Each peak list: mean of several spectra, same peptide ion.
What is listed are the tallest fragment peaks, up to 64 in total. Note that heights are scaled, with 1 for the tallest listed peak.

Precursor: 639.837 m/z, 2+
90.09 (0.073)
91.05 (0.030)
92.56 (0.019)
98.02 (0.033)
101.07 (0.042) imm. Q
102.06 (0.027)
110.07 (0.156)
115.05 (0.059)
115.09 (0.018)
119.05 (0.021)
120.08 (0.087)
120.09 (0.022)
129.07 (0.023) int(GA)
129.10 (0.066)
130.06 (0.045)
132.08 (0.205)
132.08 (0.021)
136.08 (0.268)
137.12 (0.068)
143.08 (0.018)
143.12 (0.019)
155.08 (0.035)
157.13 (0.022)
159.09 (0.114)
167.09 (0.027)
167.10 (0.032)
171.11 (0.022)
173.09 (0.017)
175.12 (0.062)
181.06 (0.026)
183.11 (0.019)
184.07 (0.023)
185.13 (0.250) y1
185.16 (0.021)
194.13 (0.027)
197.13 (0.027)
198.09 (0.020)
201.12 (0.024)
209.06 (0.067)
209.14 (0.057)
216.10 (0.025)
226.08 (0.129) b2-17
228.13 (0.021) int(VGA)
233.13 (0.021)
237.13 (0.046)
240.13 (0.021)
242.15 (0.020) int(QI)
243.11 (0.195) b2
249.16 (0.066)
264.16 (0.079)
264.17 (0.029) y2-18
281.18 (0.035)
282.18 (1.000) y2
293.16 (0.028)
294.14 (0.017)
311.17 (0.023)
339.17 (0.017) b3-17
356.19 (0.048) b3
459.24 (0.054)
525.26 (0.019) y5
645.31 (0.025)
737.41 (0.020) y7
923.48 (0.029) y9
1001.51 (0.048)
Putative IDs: {"NQIADLVGADPR[Label:13C(6)15N(4)]": 0.99}
PTMs: a heavy SILAC label on R12
Calculated monoisotopic mass: 1277.6603 Da
Bond coverage: 6 of 11
Organism: Escherichia coli
Residues whose order the peaks leave open: N1-Q2, A4-D5, L6-V7, G8-D10

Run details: Sample: Escherichia coli. Fragmentation type: HCD.